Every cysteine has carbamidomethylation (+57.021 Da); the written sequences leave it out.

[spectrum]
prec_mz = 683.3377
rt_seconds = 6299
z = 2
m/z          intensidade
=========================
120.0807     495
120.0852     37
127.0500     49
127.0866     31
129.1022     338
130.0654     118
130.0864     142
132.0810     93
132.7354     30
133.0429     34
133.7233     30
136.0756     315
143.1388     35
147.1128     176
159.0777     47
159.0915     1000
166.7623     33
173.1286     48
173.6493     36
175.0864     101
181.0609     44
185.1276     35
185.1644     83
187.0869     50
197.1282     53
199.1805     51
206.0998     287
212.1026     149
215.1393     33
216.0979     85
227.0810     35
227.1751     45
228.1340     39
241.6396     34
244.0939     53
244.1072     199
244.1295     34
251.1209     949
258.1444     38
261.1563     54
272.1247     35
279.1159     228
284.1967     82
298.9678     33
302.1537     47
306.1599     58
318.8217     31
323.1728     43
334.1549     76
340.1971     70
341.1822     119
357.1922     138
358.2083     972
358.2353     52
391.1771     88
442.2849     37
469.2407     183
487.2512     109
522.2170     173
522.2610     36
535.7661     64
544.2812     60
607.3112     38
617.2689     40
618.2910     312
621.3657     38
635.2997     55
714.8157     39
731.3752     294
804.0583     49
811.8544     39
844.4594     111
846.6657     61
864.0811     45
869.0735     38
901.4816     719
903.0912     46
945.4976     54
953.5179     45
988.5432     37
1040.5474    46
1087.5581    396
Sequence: MFWGLIMEPNK (firm, 99%)
Molecular formula: C64H96N14O15S2 | Precursor mass error: -0.9 ppm | Matched intensity: 74% | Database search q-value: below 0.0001 | Neutral mass: 1364.661 Da | Order taken from the database: M1-F2
Ion assignments: immonium F 120.0807; y1-H2O 129.1022; y1-NH3 130.0864; y1 147.1128; immonium W 159.0915; internal LI-CO 199.1805; internal PN 212.1026; internal LI 227.1751; internal WG 244.1072; y2-NH3 244.1295; a2 251.1209; y2 261.1563; b2 279.1159; internal GLI 284.1967; internal FW-CO 306.1599; internal FW 334.1549; y3-H2O 340.1971; y3-NH3 341.1822; internal WGL 357.1922; y3 358.2083; internal FWG 391.1771; y4-H2O 469.2407; y4 487.2512; b4 522.2170; y9-NH3 2+ 535.7661; y9 2+ 544.2812; y5 618.2910; b5 635.2997; y6 731.3752; y7 844.4594; y8 901.4816; y9 1087.5581

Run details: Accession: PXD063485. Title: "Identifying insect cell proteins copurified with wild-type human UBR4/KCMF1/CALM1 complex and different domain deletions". Taxon: Trichoplusia ni. Digestion enzyme: trypsin. Spectra were recorded on Orbitrap Exploris 480 using HCD fragmentation.